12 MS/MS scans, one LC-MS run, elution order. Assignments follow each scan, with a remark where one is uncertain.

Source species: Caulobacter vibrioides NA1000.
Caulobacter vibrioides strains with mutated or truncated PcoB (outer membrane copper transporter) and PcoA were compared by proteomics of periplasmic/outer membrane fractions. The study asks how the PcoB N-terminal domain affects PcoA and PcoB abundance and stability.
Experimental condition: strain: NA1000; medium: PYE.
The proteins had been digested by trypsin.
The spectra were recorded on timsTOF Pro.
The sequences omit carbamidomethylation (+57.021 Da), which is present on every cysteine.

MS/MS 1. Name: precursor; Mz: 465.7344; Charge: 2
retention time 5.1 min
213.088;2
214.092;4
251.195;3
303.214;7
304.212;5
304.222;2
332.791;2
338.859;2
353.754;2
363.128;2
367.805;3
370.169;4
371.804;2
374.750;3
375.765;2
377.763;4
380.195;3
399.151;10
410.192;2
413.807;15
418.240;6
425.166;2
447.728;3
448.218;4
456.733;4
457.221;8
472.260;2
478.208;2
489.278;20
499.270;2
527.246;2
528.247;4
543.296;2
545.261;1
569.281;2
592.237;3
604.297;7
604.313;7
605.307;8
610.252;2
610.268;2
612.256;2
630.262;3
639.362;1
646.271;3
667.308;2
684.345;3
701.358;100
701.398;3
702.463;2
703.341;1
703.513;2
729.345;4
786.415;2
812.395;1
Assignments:
- 303.214: y2 +KR
- 418.240: y3 +D
- 489.278: y4 +A
- 604.297: y5 +D
- 701.358: y6 +P
- 213.088: b2-NH3
- 425.166: b4-NH3
- 610.252: b6-H2O
- 370.169: b7-NH3^2+
- 456.733: precursor-H2O^2+
- 457.221: precursor-NH3^2+
- 399.151: internal PDAD
- 527.246: internal PDADK
Ranked matches:
1. QTPDADKR | firm
Modifications: none | Elemental formula: C37H63N13O15 | Calculated mass: 929.4567 Da | Cleavages seen: 5 of 7 | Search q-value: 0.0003 | Residues the ladder does not order: Q1-T2, K7-R8

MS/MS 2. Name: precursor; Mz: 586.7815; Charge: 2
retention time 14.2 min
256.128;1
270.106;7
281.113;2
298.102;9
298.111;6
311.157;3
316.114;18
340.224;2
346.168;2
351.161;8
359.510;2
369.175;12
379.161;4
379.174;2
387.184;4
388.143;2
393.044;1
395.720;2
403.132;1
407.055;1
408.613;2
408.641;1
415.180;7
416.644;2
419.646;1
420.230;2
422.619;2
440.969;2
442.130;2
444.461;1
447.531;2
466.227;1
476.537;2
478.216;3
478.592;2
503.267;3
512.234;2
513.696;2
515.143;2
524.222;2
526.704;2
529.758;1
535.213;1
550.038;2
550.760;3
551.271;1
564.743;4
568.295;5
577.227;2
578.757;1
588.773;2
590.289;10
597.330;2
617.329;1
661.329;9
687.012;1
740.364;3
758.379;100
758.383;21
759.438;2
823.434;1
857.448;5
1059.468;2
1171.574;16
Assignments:
- 590.289: y6
- 661.329: y7 +A
- 758.379: y8 +P
- 857.448: y9 +V
- 316.114: b3 +EGE
- 415.180: b4 +V
- 512.234: b5 +P
- 740.364: y8-H2O
- 298.102: b3-H2O
- 256.128: internal PAS
Ranked matches:
1. EGEVPASAAADR | good
Modifications: none | Elemental formula: C47H77N15O20 | Calculated mass: 1171.5469 Da | Cleavages seen: 4 of 11 | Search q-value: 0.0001 | Residues the ladder does not order: E1-E3, S7-R12

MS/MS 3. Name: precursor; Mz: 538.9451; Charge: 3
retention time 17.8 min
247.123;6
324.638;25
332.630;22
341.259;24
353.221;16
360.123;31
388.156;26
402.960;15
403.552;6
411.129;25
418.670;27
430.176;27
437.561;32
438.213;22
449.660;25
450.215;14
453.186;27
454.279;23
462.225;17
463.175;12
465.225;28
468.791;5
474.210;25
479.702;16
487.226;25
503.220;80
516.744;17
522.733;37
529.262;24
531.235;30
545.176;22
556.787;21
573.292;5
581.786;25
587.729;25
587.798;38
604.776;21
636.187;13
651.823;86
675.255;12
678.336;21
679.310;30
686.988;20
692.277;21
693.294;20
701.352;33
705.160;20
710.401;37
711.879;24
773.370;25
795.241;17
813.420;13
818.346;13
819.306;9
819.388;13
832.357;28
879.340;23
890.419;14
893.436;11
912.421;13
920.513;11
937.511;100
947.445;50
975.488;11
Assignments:
- 462.225: y4
- 819.388: y7 +NKD
- 890.419: y8 +A
- 947.445: y9 +G
- 587.798: y11^2+ +NI
- 651.823: y13^2+ +GA
- 701.352: y14^2+ +V
- 465.225: y9-H2O^2+
- 893.436: b11-NH3
Ranked matches:
1. GGVVGANIGANKDATDR | good
Modifications: none | Elemental formula: C65H111N23O25 | Calculated mass: 1613.8121 Da | Cleavages seen: 7 of 16 | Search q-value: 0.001 | Residues the ladder does not order: G1-V3, G5-A6, N7-I8, N11-D13, A14-R17

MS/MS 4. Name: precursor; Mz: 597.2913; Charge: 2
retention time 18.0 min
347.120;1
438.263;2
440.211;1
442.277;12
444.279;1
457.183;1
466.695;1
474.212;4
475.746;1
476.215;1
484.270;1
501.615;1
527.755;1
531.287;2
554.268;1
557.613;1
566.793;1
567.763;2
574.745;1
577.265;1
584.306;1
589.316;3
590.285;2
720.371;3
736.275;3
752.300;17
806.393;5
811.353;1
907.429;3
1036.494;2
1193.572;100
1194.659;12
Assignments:
- 442.277: y4
- 720.371: y6 +YD
- 474.212: b4
- 752.300: b6 +YD
- 457.183: b4-NH3
- 1193.572: precursor
Ranked matches:
1. RAMDYDPAVR | tentative

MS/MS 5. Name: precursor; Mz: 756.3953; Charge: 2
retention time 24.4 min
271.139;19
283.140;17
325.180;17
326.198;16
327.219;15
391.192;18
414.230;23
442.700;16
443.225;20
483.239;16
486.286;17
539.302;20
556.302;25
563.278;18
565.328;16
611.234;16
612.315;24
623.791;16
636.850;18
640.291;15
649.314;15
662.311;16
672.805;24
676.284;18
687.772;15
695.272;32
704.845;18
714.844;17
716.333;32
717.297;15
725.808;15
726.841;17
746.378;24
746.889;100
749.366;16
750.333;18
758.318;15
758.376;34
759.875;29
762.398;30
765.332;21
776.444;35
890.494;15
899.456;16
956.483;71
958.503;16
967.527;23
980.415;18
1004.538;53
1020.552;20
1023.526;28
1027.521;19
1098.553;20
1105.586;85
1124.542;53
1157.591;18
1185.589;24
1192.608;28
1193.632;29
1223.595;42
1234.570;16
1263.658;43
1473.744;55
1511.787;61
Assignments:
- 899.456: y8
- 956.483: y9 +G
- 1027.521: y10 +A
- 1098.553: y11 +A
- 1185.589: y12 +S
- 414.230: b5
- 556.302: b7 +AA
- 1511.787: precursor
Ranked matches:
1. AAALSAAGPEAQEAVR | good
Modifications: none | Elemental formula: C63H106N20O23 | Calculated mass: 1510.7740 Da | Cleavages seen: 5 of 15 | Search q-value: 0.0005 | Residues the ladder does not order: A1-L4, P9-R16

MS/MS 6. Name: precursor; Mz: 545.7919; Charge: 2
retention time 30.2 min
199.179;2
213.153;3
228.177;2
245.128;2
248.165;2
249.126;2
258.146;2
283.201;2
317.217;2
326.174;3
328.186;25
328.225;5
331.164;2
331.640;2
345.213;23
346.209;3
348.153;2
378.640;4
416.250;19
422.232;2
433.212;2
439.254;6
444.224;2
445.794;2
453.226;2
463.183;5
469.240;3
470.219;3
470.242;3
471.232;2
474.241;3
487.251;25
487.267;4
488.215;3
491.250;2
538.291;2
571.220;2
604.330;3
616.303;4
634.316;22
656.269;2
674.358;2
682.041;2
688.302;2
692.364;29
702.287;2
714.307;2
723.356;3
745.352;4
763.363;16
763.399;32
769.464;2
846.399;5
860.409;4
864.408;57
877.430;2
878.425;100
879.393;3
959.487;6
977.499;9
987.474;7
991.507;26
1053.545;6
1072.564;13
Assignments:
- 345.213: y3 +PTK
- 416.250: y4 +A
- 692.364: y6 +FE
- 763.399: y7 +A
- 878.425: y8 +D
- 991.507: y9 +L
- 328.186: b3 +VLD
- 860.409: y8-H2O
- 487.251: y9-H2O^2+
- 348.153: internal AFE
- 463.183: internal DAFE
Ranked matches:
1. VLDAFEAPTK | firm
Modifications: none | Elemental formula: C50H79N11O16 | Calculated mass: 1089.5706 Da | Cleavages seen: 6 of 9 | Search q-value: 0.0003 | Residues the ladder does not order: F5-E6, P8-K10
Looks chimeric with: LLTEFPDQK [z=2] - b3 328.225, b5 604.330, y5 634.316, y6 763.363, y7 864.408, y8 977.499

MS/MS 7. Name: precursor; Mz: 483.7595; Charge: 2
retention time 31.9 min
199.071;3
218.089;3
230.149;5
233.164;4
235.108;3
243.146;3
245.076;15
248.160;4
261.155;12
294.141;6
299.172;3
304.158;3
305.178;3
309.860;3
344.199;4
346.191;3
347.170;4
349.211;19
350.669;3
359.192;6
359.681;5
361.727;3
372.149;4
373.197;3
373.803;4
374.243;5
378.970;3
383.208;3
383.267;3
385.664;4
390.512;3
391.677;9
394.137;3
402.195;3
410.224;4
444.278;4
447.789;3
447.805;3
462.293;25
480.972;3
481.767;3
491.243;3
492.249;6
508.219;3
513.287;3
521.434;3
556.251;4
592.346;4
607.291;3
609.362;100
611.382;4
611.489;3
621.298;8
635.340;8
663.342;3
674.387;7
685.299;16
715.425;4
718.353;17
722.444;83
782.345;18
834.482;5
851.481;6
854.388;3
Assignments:
- 248.160: y2 +TK
- 349.211: y3 +T
- 462.293: y4 +L
- 609.362: y5 +F
- 305.178: y5^2+
- 722.444: y6 +I
- 361.727: y6^2+
- 851.481: y7 +E
- 245.076: b2 +DE
- 230.149: y2-H2O
- 444.278: y4-H2O
- 374.243: internal IFL
Ranked matches:
1. DEIFLTTK | firm
Modifications: none | Elemental formula: C44H71N9O15 | Calculated mass: 965.5070 Da | Cleavages seen: 6 of 7 | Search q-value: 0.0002 | Residues the ladder does not order: T7-K8

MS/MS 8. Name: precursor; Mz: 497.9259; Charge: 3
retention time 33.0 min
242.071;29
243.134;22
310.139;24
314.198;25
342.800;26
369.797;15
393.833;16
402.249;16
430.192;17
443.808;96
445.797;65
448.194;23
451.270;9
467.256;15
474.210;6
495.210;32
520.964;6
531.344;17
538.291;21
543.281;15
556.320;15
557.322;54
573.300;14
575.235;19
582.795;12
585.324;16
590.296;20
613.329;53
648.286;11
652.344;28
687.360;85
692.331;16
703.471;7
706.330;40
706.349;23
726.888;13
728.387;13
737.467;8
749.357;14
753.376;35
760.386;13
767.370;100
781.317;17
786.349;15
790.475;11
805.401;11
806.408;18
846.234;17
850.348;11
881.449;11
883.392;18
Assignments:
- 402.249: y3 +QVR
- 556.320: y5 +GP
- 687.360: y6 +M
- 582.795: y11^2+
- 543.281: b6
- 706.349: b7 +Y
- 805.401: b8 +V
Ranked matches:
1. VLDSGAYVMGPQVR | good
Modifications: none | Elemental formula: C65H106N18O20S | Calculated mass: 1490.7551 Da | Cleavages seen: 6 of 13 | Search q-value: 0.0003 | Residues the ladder does not order: V1-D3, S4-A6, G10-P11, Q12-R14
Looks chimeric with: RIDEVLDGGSLYR [z=3] - y3 451.270, b5 613.329, y6 652.344, y7 767.370

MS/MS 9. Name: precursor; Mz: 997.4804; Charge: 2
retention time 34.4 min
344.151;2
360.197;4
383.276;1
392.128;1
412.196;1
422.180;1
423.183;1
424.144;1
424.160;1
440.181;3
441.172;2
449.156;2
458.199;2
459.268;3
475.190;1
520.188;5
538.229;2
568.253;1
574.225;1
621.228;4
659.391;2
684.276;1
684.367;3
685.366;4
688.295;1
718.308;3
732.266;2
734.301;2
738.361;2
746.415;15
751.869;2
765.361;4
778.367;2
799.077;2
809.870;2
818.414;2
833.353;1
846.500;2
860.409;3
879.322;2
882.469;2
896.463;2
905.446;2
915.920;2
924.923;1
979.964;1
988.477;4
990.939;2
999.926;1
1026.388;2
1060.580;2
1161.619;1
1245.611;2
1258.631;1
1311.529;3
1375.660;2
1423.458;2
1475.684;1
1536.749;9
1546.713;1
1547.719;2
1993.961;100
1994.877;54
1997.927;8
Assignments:
- 360.197: y4
- 459.268: y5 +V
- 659.391: y7 +SL
- 746.415: y8 +S
- 1060.580: y11 +SQV
- 1161.619: y12 +T
- 1536.749: y15 +PYD
- 344.151: b4
- 458.199: b5 +N
- 718.308: b7 +PY
- 833.353: b8 +D
- 1258.631: y13-H2O
- 860.409: y17-H2O^2+
- 440.181: b5-H2O
- 441.172: b5-NH3
- 538.229: b6-NH3
- 988.477: precursor-H2O^2+
- 1993.961: precursor
Ranked matches:
1. NAASNPYDTSQVSSLVGGAR | good
Modifications: none | Elemental formula: C82H132N26O32 | Calculated mass: 1992.9501 Da | Cleavages seen: 9 of 19 | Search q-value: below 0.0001 | Residues the ladder does not order: N1-S4, P6-Y7, S10-V12, S14-L15, G17-R20
Looks chimeric with: LRLEGDPTSFEETAGDEE [z=2] - b3 383.276, y3 392.128, y5 520.188, b6 684.367, y8 879.322, b8 882.469, y9 1026.388, b11 1245.611, y12 1311.529

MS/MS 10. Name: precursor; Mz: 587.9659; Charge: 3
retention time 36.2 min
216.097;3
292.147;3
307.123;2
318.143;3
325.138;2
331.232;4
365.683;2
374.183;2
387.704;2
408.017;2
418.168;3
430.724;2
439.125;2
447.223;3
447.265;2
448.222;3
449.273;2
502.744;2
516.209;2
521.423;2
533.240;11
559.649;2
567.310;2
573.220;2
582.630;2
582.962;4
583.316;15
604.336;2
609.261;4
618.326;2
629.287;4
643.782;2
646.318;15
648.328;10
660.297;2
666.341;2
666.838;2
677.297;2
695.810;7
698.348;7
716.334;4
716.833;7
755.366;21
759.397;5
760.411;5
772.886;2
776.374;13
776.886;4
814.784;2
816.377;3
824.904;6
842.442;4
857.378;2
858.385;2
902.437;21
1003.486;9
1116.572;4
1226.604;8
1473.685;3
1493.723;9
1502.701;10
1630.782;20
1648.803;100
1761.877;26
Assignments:
- 331.232: y3 +AIK
- 583.316: y5 +HD
- 698.348: y6 +D
- 755.366: y7 +G
- 902.437: y8 +F
- 1003.486: y9 +T
- 1116.572: y10 +L
- 666.341: y12^2+ +SQ
- 776.374: y14^2+ +GY
- 1648.803: y15 +P
- 824.904: y15^2+
- 646.318: b6
- 759.397: b7 +L
- 716.334: b13^2+
- 1502.701: b14 +A
- 1226.604: y11-H2O
- 1630.782: y15-H2O
- 816.377: y15-NH3^2+
- 629.287: b6-NH3
- 842.442: b8-H2O
- 618.326: a6
- 1761.877: precursor
- 216.097: internal SQ
- 318.143: internal PGY
- 533.240: internal PGYSQ
- 666.838: y12^2+ isotope
- 716.833: b13^2+ isotope
Ranked matches:
1. LPGYSQLTFGDHDAIK | firm
Modifications: none | Elemental formula: C80H120N20O25 | Calculated mass: 1760.8733 Da | Cleavages seen: 11 of 15 | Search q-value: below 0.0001 | Residues the ladder does not order: G3-Y4, S5-Q6, H12-D13, I15-K16

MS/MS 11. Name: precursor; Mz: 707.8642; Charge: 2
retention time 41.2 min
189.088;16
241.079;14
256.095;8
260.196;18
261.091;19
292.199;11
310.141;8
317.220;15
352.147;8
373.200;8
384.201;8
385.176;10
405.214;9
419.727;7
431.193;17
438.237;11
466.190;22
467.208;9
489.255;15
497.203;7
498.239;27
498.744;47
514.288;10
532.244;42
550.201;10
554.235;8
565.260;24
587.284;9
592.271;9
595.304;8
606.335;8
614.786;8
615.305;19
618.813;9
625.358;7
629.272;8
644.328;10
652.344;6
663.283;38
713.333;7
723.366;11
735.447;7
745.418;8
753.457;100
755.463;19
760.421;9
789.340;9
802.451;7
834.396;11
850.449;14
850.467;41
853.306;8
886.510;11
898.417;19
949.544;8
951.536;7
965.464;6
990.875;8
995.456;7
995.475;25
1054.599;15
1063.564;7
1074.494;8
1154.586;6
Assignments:
- 317.220: y3 +LGK
- 595.304: y5 +YD
- 850.467: y8 +AAL
- 949.544: y9 +V
- 1063.564: y10 +N
- 189.088: b2 +TS
- 352.147: b3 +Y
- 466.190: b4 +N
- 565.260: b5 +V
- 965.464: b9-H2O
Ranked matches:
1. TSYNVAALYDLGK | firm
Modifications: none | Elemental formula: C64H99N15O21 | Calculated mass: 1413.7140 Da | Cleavages seen: 6 of 12 | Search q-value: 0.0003 | Residues the ladder does not order: T1-S2, A6-L8, Y9-D10, L11-K13

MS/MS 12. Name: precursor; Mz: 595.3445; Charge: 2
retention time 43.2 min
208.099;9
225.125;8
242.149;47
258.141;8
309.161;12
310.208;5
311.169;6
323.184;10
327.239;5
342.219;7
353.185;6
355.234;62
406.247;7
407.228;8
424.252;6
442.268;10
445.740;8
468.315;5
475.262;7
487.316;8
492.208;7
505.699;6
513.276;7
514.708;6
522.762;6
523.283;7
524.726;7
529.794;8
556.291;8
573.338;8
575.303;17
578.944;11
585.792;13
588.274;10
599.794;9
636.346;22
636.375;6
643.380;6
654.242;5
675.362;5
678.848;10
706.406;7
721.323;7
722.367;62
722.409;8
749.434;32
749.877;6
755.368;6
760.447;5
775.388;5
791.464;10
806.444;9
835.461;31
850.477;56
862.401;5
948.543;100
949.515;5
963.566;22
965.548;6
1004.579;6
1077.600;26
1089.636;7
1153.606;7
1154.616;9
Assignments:
- 575.303: y5
- 722.367: y6 +F
- 835.461: y7 +L
- 948.543: y8 +L
- 242.149: b2 +LQ
- 355.234: b3 +L
- 468.315: b4 +L
- 258.141: y2-H2O
- 529.794: y9-H2O^2+
- 225.125: b2-NH3
- 327.239: a3
Ranked matches:
1. LQLLFTPTEK | good
Modifications: none | Elemental formula: C56H92N12O16 | Calculated mass: 1188.6754 Da | Cleavages seen: 4 of 9 | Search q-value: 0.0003 | Residues the ladder does not order: L1-Q2, T6-K10
Looks chimeric with: INLTLYNLAR [z=2] - b4 442.268, y5 636.346, y6 749.434, y7 850.477, y8 963.566, y9 1077.600